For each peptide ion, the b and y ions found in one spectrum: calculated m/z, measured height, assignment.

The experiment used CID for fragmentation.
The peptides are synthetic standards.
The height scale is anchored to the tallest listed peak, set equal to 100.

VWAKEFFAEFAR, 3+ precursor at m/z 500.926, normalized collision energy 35
```
moz=175.119; height=1; ion=y1
moz=246.156; height=1; ion=y2
moz=286.155; height=10; ion=b2
moz=297.156; height=2; ion=y5^2
moz=357.192; height=1; ion=b3
moz=370.690; height=2; ion=y6^2
moz=393.224; height=10; ion=y3
moz=454.737; height=5; ion=b7^2
moz=490.255; height=2; ion=b8^2
moz=522.267; height=13; ion=y4
moz=554.777; height=3; ion=b9^2
moz=572.793; height=4; ion=y9^2
moz=593.304; height=13; ion=y5
moz=608.311; height=100; ion=y10^2
moz=701.351; height=26; ion=y11^2
moz=740.373; height=1; ion=y6
moz=761.398; height=2; ion=b6
moz=908.466; height=3; ion=b7
moz=979.504; height=1; ion=b8
moz=1016.484; height=1; ion=y8
```

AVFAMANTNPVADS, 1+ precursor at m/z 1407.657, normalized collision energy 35
```
moz=488.235; height=10; ion=y5
moz=520.259; height=6; ion=b5
moz=591.296; height=11; ion=b6
moz=602.278; height=7; ion=y6
moz=703.326; height=4; ion=y7
moz=705.339; height=12; ion=b7
moz=806.387; height=30; ion=b8
moz=817.369; height=13; ion=y8
moz=888.406; height=14; ion=y9
moz=920.429; height=74; ion=b9
moz=1017.482; height=8; ion=b10
moz=1019.446; height=15; ion=y10
moz=1090.483; height=15; ion=y11
moz=1116.551; height=50; ion=b11
moz=1187.588; height=68; ion=b12
moz=1237.552; height=28; ion=y12
moz=1302.615; height=100; ion=b13
moz=1336.620; height=1; ion=y13
```

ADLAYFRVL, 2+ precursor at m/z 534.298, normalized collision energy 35
```
moz=187.071; height=2; ion=b2
moz=231.170; height=7; ion=y2
moz=300.155; height=25; ion=b3
moz=371.193; height=33; ion=b4
moz=387.271; height=18; ion=y3
moz=419.216; height=10; ion=b7^2
moz=441.266; height=27; ion=y7^2
moz=468.751; height=25; ion=b8^2
moz=498.779; height=2; ion=y8^2
moz=681.324; height=10; ion=b6
moz=697.403; height=100; ion=y5
moz=768.440; height=33; ion=y6
moz=837.425; height=20; ion=b7
moz=881.524; height=7; ion=y7
moz=936.494; height=23; ion=b8
```

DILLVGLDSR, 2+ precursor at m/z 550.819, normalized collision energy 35
```
moz=175.119; height=3; ion=y1
moz=229.118; height=17; ion=b2
moz=262.151; height=65; ion=y2
moz=342.202; height=55; ion=b3
moz=377.178; height=26; ion=y3
moz=436.764; height=24; ion=y8^2
moz=455.286; height=98; ion=b4
moz=490.262; height=20; ion=y4
moz=493.306; height=2; ion=y9^2
moz=554.355; height=2; ion=b5
moz=611.376; height=17; ion=b6
moz=646.352; height=100; ion=y6
moz=724.460; height=21; ion=b7
moz=759.436; height=45; ion=y7
moz=839.487; height=8; ion=b8
moz=872.520; height=35; ion=y8
moz=926.519; height=3; ion=b9
```

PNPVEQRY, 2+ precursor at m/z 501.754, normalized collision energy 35
```
moz=182.081; height=4; ion=y1
moz=212.103; height=41; ion=b2
moz=309.156; height=1; ion=b3
moz=338.182; height=2; ion=y2
moz=396.206; height=21; ion=y6^2
moz=408.224; height=2; ion=b4
moz=411.217; height=7; ion=b7^2
moz=453.227; height=8; ion=y7^2
moz=466.241; height=13; ion=y3
moz=537.267; height=5; ion=b5
moz=595.283; height=12; ion=y4
moz=694.352; height=4; ion=y5
moz=791.405; height=100; ion=y6
moz=821.426; height=2; ion=b7
moz=905.448; height=3; ion=y7
```

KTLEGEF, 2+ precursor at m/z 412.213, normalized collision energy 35
```
moz=166.086; height=50; ion=y1
moz=230.150; height=3; ion=b2
moz=295.129; height=2; ion=y2
moz=329.674; height=3; ion=b6^2
moz=343.234; height=11; ion=b3
moz=352.150; height=19; ion=y3
moz=472.277; height=36; ion=b4
moz=481.193; height=11; ion=y4
moz=529.298; height=3; ion=b5
moz=594.277; height=4; ion=y5
moz=658.341; height=100; ion=b6
```

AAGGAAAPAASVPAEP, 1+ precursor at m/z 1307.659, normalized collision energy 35
```
moz=413.203; height=3; ion=y4
moz=470.236; height=5; ion=b7
moz=567.289; height=29; ion=b8
moz=638.326; height=49; ion=b9
moz=709.363; height=19; ion=b10
moz=796.395; height=10; ion=b11
moz=838.430; height=31; ion=y9
moz=895.463; height=78; ion=b12
moz=909.468; height=5; ion=y10
moz=980.505; height=2; ion=y11
moz=992.516; height=1; ion=b13
moz=1063.553; height=5; ion=b14
moz=1165.585; height=4; ion=y14
moz=1192.596; height=100; ion=b15
```

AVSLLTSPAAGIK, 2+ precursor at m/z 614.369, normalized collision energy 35
```
moz=258.145; height=3; ion=b3
moz=317.218; height=4; ion=y3
moz=371.229; height=9; ion=b4
moz=388.255; height=3; ion=y4
moz=484.313; height=46; ion=b5
moz=485.800; height=6; ion=y10^2
moz=529.316; height=19; ion=y11^2
moz=556.345; height=36; ion=y6
moz=585.361; height=34; ion=b6
moz=643.377; height=60; ion=y7
moz=672.393; height=14; ion=b7
moz=744.425; height=100; ion=y8
moz=840.483; height=3; ion=b9
moz=857.509; height=35; ion=y9
moz=911.520; height=5; ion=b10
moz=968.541; height=2; ion=b11
moz=970.593; height=6; ion=y10
moz=1057.625; height=12; ion=y11
moz=1081.625; height=33; ion=b12
```

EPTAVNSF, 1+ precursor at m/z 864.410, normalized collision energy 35
```
moz=367.161; height=13; ion=y3
moz=399.187; height=13; ion=b4
moz=466.230; height=13; ion=y4
moz=498.256; height=87; ion=b5
moz=537.267; height=17; ion=y5
moz=612.299; height=52; ion=b6
moz=638.314; height=17; ion=y6
moz=699.331; height=100; ion=b7
moz=735.367; height=9; ion=y7
```

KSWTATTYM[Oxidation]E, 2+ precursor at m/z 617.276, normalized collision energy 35
```
moz=216.134; height=2; ion=b2
moz=295.096; height=60; ion=y2
moz=388.701; height=44; ion=b7^2
moz=402.214; height=12; ion=b3
moz=458.159; height=51; ion=y3
moz=470.232; height=26; ion=b8^2
moz=503.261; height=30; ion=b4
moz=543.750; height=91; ion=b9^2
moz=559.207; height=74; ion=y4
moz=574.298; height=100; ion=b5
moz=660.255; height=86; ion=y5
moz=675.346; height=67; ion=b6
moz=731.292; height=30; ion=y6
moz=776.394; height=37; ion=b7
moz=832.339; height=21; ion=y7
moz=939.457; height=100; ion=b8
moz=1018.419; height=7; ion=y8
moz=1086.492; height=56; ion=b9
moz=1105.451; height=2; ion=y9
```

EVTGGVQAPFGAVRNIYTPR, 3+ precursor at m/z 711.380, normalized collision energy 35
```
moz=229.118; height=1; ion=b2
moz=444.209; height=1; ion=b5
moz=460.259; height=1; ion=y7^2
moz=509.793; height=3; ion=y8^2
moz=536.283; height=3; ion=y4
moz=543.277; height=3; ion=b6
moz=573.823; height=2; ion=y10^2
moz=671.336; height=2; ion=b7
moz=685.365; height=1; ion=b14^2
moz=695.883; height=26; ion=y12^2
moz=731.402; height=45; ion=y13^2
moz=742.373; height=2; ion=b8
moz=795.431; height=100; ion=y14^2
moz=844.965; height=15; ion=y15^2
moz=873.476; height=16; ion=y16^2
moz=901.987; height=24; ion=y17^2
moz=952.510; height=40; ion=y18^2
```

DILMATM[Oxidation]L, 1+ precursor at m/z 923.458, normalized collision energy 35
```
moz=342.202; height=3; ion=b3
moz=380.185; height=16; ion=y3
moz=451.222; height=26; ion=y4
moz=473.243; height=5; ion=b4
moz=544.280; height=14; ion=b5
moz=582.263; height=31; ion=y5
moz=645.328; height=34; ion=b6
moz=695.347; height=33; ion=y6
moz=792.363; height=100; ion=b7
moz=808.431; height=2; ion=y7
```

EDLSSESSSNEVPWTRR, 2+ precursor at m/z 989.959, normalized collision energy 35
```
moz=358.161; height=2; ion=b3
moz=529.281; height=2; ion=y8^2
moz=572.797; height=2; ion=y9^2
moz=616.313; height=4; ion=y10^2
moz=618.347; height=2; ion=y4
moz=659.829; height=11; ion=y11^2
moz=715.400; height=7; ion=y5
moz=748.300; height=2; ion=b7
moz=767.866; height=4; ion=y13^2
moz=811.382; height=5; ion=y14^2
moz=814.468; height=7; ion=y6
moz=835.332; height=4; ion=b8
moz=867.924; height=100; ion=y15^2
moz=902.903; height=4; ion=b16^2
moz=922.364; height=5; ion=b9
moz=925.437; height=94; ion=y16^2
moz=943.511; height=11; ion=y7
moz=1057.554; height=1; ion=y8
moz=1144.586; height=2; ion=y9
moz=1165.449; height=5; ion=b11
moz=1231.618; height=4; ion=y10
moz=1318.650; height=4; ion=y11
moz=1804.798; height=4; ion=b16
```